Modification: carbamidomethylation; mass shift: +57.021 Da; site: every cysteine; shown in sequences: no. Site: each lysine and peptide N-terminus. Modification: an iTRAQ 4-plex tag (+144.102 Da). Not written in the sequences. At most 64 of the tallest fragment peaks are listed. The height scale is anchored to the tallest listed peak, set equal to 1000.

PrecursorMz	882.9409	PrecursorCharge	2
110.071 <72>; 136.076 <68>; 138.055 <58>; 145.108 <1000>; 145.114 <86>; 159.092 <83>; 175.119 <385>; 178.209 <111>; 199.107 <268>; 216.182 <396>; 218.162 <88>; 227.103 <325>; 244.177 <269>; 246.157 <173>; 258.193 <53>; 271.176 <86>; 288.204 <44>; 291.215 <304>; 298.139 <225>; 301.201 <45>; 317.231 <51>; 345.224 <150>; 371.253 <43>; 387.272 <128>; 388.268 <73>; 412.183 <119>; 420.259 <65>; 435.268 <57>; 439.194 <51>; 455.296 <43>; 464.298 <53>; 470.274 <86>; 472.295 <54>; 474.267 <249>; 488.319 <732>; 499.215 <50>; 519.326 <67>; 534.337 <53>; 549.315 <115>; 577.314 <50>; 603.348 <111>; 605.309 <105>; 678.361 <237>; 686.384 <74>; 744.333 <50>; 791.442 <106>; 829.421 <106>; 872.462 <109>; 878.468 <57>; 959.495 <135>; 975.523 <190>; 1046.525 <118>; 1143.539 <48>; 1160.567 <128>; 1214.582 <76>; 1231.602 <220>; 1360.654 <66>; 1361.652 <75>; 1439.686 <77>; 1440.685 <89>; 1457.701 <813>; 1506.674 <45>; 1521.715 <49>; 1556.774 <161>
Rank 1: VPEANSSWM[+15.9949]DTVIR
Est. probability: 0.99
Molecular formula: C73[13C]3H121N20[15N]O25S | Theoretical neutral mass: 1763.8634 Da | Precursor mass error: +2.2 ppm | Intensity explained: 58%
Peak annotations: 175.12 y1 +R | 288.20 y2 +I | 387.27 y3 +V | 488.32 y4 +T | 603.35 y5 +D | 1521.72 y13 | 244.18 b1 +V | 470.27 b3 +PE | 829.42 b7 | 271.18 y2-NH3 | 686.38 y6-CH4SO | 872.46 y7-CH4SO | 959.50 y8-CH4SO | 1046.53 y9-CH4SO | 1160.57 y10-CH4SO | 1231.60 y11-CH4SO | 1360.65 y12-CH4SO | 1457.70 y13-CH4SO | 216.18 a1 | 298.14 int. PEA | 412.18 int. PEAN | 499.22 int. PEANS | 159.09 imm W | 145.11 tag ion | 1361.65 y12-CH4SO iso1

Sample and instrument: The origin of the sample is Mus musculus. Conditions of this sample: material: sperm; itraq mix: Cmtm4 knockout and wild type. Proteins were digested with trypsin. Recorded on Q Exactive.